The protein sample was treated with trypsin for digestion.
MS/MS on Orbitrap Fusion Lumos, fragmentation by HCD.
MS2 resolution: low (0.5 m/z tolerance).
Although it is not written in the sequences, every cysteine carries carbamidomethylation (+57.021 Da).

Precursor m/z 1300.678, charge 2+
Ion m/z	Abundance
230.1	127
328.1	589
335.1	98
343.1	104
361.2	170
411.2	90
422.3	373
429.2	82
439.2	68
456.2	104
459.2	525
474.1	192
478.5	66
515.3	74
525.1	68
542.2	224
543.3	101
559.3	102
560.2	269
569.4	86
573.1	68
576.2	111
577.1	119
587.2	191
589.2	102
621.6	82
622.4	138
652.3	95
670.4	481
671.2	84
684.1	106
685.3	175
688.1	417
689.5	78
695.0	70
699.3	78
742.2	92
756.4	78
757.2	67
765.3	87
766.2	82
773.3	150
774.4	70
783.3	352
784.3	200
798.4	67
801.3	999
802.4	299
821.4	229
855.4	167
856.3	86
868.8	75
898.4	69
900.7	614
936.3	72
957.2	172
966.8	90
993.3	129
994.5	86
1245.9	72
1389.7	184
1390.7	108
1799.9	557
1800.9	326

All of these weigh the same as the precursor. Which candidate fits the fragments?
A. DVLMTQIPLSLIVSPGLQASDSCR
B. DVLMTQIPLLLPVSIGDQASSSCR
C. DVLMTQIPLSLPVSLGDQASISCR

C fits best. Counting the matched b and y ions gives 15 for A, 11 for B and 17 for C.

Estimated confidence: 99%
Marked peaks: 328.1 = b3, 335.1 = y2, 422.3 = y3, 459.2 = b4, 542.2 = b5-H2O, 543.3 = b5-H2O isotope, 560.2 = b5, 622.4 = y5, 670.4 = b6-H2O, 688.1 = b6, 773.3 = a7, 783.3 = b7-H2O, 801.3 = b7, 802.4 = b7 isotope, 821.4 = y7, 898.4 = b8, 900.7 = y17^2, 936.3 = y8, 957.2 = y18^2, 993.3 = y9, 1389.7 = y13, 1390.7 = y13 isotope, 1799.9 = y17, 1800.9 = y17 isotope